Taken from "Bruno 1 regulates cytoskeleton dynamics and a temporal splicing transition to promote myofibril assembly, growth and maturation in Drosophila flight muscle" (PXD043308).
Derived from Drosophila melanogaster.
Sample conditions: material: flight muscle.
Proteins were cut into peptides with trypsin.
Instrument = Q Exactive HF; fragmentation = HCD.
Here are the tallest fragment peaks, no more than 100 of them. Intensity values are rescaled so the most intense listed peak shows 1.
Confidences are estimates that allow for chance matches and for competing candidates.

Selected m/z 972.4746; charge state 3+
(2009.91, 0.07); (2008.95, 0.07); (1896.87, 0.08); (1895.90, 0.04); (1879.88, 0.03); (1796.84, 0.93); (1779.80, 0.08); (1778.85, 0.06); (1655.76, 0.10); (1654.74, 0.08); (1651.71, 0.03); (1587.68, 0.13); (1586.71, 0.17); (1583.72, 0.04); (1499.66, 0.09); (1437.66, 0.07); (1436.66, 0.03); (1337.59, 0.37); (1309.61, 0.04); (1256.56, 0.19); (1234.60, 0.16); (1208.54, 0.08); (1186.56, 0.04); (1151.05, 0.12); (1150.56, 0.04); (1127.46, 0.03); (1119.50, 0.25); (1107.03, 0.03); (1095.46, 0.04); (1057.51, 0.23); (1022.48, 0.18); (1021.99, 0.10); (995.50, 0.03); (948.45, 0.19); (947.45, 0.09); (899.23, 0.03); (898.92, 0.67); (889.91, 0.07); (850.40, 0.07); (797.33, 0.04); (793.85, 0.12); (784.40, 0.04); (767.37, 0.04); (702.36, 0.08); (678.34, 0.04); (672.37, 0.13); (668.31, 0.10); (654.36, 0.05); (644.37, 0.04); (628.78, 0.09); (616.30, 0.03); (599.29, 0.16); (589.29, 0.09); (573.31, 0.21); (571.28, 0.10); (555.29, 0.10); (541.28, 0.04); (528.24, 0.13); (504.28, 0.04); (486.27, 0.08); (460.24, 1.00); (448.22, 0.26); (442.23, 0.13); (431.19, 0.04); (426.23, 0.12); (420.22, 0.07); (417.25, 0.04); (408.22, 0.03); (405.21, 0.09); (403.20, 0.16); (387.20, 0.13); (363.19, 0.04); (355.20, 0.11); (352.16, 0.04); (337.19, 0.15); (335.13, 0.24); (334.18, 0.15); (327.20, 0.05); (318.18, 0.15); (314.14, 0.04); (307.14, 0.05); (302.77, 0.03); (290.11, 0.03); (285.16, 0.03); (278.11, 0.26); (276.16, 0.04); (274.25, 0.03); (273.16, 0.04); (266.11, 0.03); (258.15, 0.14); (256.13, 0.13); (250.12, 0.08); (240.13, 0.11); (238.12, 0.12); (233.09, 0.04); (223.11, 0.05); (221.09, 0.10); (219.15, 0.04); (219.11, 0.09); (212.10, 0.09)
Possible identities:
- IGYNPASVAFVPISGWHGDNMLEPSEK (0.99)
Formula: C132H195N33O40S | Theoretical neutral mass: 2914.3960 Da | Matched intensity: 72% | Bonds covered: 19 of 26 | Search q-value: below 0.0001 | Source protein: Elongation factor 1-alpha 2 (eEF1alpha2, P05303) | Position in protein: 181-207 | Observed mass: 2914.402 Da | Residues the ladder does not order: I1-Y3, P5-A6, G15-W16, G18-D19, N20-M21, E26-K27
Ions assigned: 276.16 [y2]; 363.19 [y3]; 460.24 [y4]; 589.29 [y5]; 702.36 [y6]; 947.45 [y8]; 1119.50 [y10]; 1256.56 [y11]; 628.78 [y11(2+)]; 1499.66 [y13]; 1586.71 [y14]; 793.85 [y14(2+)]; 850.40 [y15(2+)]; 1796.84 [y16]; 898.92 [y16(2+)]; 1895.90 [y17]; 948.45 [y17(2+)]; 1021.99 [y18(2+)]; 1057.51 [y19(2+)]; 1107.03 [y20(2+)]; 1150.56 [y21(2+)]; 1234.60 [y23(2+)]; 334.18 [b3]; 448.22 [b4]; 616.30 [b6]; 258.15 [y2-H2O]; 442.23 [y4-H2O]; 571.28 [y5-H2O]; 1778.85 [y16-H2O]; 1779.80 [y16-NH3]; 889.91 [y16-H2O(2+)]; 431.19 [b4-NH3]; 528.24 [b5-NH3]; 599.29 [b6-NH3]; 784.40 [b8-H2O]; 420.22 [a4]; 212.10 [int(NP)]; 219.11 [int(AF)]; 221.09 [int(GY)]; 238.12 [int(PAS-H2O)]; 250.12 [int(YN-CO)]; 256.13 [int(PAS)]; 278.11 [int(YN)]; 314.14 [int(EPS)]; 318.18 [int(VAF)]; 335.13 [int(GYN)]; 355.20 [int(PASV)]; 405.21 [int(SVAF)]; 417.25 [int(VAFV)]; 426.23 [int(PASVA)]; 541.28 [int(PISGW)]; 573.31 [int(PASVAF)]; 678.34 [int(PISGWH)]; 1022.48 [y18(2+) isotope]